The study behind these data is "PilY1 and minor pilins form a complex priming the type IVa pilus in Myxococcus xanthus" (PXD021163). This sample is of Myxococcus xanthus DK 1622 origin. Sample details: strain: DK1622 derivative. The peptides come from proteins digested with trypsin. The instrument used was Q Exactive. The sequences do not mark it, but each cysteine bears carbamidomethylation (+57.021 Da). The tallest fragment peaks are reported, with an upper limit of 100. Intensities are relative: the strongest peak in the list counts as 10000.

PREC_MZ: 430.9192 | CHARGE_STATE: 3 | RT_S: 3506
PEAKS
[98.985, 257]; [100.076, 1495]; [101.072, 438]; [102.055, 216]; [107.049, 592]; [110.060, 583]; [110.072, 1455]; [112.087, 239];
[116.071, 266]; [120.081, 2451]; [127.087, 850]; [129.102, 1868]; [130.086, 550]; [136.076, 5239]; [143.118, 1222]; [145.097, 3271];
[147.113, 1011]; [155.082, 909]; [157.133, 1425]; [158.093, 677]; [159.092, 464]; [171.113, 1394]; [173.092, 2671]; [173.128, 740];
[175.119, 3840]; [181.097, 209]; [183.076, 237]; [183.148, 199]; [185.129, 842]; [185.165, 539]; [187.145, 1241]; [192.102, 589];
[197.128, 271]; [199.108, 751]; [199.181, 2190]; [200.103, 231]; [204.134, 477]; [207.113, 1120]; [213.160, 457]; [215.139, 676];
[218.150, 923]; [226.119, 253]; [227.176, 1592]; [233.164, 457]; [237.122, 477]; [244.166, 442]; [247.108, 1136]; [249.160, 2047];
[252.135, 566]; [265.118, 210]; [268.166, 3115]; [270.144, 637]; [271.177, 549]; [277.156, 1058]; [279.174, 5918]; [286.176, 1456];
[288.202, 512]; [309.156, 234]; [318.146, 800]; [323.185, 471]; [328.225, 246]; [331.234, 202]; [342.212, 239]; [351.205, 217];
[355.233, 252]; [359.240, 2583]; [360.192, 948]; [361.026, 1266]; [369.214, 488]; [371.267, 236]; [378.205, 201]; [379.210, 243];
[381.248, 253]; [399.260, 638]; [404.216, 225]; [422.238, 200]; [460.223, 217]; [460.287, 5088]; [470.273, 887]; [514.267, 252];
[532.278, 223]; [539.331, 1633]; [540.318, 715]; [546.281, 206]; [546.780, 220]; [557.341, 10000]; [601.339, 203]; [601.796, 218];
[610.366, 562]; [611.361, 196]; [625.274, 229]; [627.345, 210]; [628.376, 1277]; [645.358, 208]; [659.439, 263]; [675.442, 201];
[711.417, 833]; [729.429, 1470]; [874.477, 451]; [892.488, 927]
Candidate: ATILYTAPTAIR
Assignment confidence: 50%
Next best: ATILYTAPTALR (50%)
Leucine and isoleucine cannot be told apart here.
Precursor neutral mass: 1289.736 Da
Peak annotations, assuming the first: {"557.341": "y5", "279.174": "y5++", "136.076": "imm(Y)", "460.287": "y4", "175.119": "y1", "145.097": "a2", "268.166": "b3-H2O", "173.092": "b2", "359.240": "y3", "199.181": "IL-CO internal", "249.160": "LY-CO internal", "539.331": "y5-H2O", "227.176": "IL internal", "729.429": "y7", "286.176": "b3", "157.133": "AI-CO internal", "171.113": "PT-CO internal", "628.376": "y6", "187.145": "TI-CO internal", "247.108": "YT-H2O internal", "277.156": "LY internal", "360.192": "LYT-H2O internal", "892.488": "y8", "155.082": "b2-H2O", "185.129": "AI internal", "711.417": "y7-H2O", "199.108": "PT internal", "540.318": "y5-NH3", "158.093": "y1-NH3", "215.139": "TI internal", "399.260": "b4", "270.144": "TAP internal", "252.135": "TAP-H2O internal", "271.177": "y2-NH3", "288.202": "y2", "237.122": "YT-CO internal", "874.477": "y8-H2O", "197.128": "TI-H2O internal", "381.248": "b4-H2O", "328.225": "TIL internal", "342.212": "y3-NH3", "112.087": "imm(R-NH3)", "371.267": "a4", "265.118": "YT internal", "181.097": "PT-H2O internal", "645.358": "b6-H2O", "378.205": "LYT internal"}